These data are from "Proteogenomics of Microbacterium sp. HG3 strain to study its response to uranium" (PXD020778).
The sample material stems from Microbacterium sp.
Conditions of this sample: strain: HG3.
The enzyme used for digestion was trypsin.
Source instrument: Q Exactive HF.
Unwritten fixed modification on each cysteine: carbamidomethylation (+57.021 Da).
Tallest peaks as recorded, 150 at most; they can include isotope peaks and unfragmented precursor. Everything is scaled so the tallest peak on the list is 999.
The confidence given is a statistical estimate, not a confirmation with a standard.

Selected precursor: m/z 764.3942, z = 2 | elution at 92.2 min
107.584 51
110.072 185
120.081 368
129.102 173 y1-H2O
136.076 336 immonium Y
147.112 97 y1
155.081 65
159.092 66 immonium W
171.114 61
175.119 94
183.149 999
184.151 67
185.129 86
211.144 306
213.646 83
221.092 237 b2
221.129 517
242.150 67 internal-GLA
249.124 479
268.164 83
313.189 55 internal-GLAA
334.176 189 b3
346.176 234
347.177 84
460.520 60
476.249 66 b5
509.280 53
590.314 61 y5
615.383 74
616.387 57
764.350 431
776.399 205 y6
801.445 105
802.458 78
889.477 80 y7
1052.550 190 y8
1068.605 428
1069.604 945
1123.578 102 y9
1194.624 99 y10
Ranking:
* YGLAAYIWTNDLK (0.99)
Molecular formula: C73H106N16O20 | Mass error: -2.0 ppm | Explained intensity: 25% | Bond coverage: 8 of 12 | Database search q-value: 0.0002 | Protein: 5-carboxymethyl-2-hydroxymuconate semialdehyde dehydrogenase (hpaE, A0AAJ6ASF2) | Residues: 417-429
Likely co-fragmented peptide: TFPIPGIADNAIGLK [z=2] - b2 249.124, b3 346.176, y6 615.383, y8 801.445, y11 1068.605